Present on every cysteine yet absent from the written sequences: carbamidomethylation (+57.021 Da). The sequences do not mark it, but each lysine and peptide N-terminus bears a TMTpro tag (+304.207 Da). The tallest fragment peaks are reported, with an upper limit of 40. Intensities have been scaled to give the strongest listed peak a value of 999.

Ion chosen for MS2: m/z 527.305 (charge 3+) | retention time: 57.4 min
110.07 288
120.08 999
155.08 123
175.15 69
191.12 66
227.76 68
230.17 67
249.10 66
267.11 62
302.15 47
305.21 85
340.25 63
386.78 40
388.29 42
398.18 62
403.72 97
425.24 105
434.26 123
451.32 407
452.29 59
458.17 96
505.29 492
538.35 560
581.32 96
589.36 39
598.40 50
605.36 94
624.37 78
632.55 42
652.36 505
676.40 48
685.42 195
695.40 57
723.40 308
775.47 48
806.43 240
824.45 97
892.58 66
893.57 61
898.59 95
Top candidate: EAFATAFSK, near certain
Modifications: only the fixed ones
Monoisotopic mass: 1578.8903 Da
Explained intensity: 67%
Backbone bonds with an ion: 8 of 8
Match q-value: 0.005
Observed mass: 1578.893 Da
Order taken from the database: none
Assignments:
m/z 120.08: F immonium
m/z 538.35: y2
m/z 652.36: b3
m/z 505.29: b2
m/z 451.32: y1
m/z 723.40: b4
m/z 806.43: b5-H2O
m/z 685.42: y3
m/z 434.26: b1
m/z 824.45: b5
m/z 305.21: intact tag
m/z 624.37: a3
m/z 695.40: a4

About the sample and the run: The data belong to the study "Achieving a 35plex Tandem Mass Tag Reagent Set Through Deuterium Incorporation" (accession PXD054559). Sample from Homo sapiens. The sample: material: cells. Proteins were digested with trypsin. Fragmentation mode: HCD.